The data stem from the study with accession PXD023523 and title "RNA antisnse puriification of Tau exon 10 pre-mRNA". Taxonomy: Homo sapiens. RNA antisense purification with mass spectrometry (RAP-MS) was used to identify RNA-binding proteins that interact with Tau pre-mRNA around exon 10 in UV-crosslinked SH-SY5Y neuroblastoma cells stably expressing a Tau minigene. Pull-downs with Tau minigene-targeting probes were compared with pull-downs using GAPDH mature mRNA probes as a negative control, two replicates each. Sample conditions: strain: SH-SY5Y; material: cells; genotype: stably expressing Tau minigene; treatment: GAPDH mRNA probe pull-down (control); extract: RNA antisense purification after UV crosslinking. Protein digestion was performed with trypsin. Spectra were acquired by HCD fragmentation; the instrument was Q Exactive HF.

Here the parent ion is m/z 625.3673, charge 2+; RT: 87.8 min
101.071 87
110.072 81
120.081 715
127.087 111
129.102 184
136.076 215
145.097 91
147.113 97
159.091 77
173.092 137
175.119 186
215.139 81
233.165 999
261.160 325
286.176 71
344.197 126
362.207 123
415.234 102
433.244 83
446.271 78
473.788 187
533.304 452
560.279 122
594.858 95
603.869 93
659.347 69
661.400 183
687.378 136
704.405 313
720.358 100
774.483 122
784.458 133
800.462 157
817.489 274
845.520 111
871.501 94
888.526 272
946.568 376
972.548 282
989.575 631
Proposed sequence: FITALK(carb)STGLR (confidence 90%)
Modifications: carbamylation on K6; Molecular formula: C56H96N16O16; Calculated monoisotopic mass: 1248.7190 Da; Explained intensity: 70%; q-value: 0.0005; Protein match: Glutaminase kidney isoform, mitochondrial (GLS, O94925); Protein positions: 159-169; Observed mass: 1248.720 Da
Matched peaks: 120.081 -> Imm-F | 145.097 -> int(TA-CO) | 173.092 -> int(TA) | 175.119 -> y1 | 215.139 -> int(IT) | 233.165 -> a2 | 261.160 -> b2 | 286.176 -> int(ITA) | 344.197 -> b3-H2O | 362.207 -> b3 | 415.234 -> b4-H2O | 433.244 -> b4 | 446.271 -> y4 | 533.304 -> y5 | 687.378 -> y6-NH3 | 704.405 -> y6 | 800.462 -> y7-NH3 | 817.489 -> y7 | 871.501 -> y8-NH3 | 888.526 -> y8 | 972.548 -> y9-NH3 | 989.575 -> y9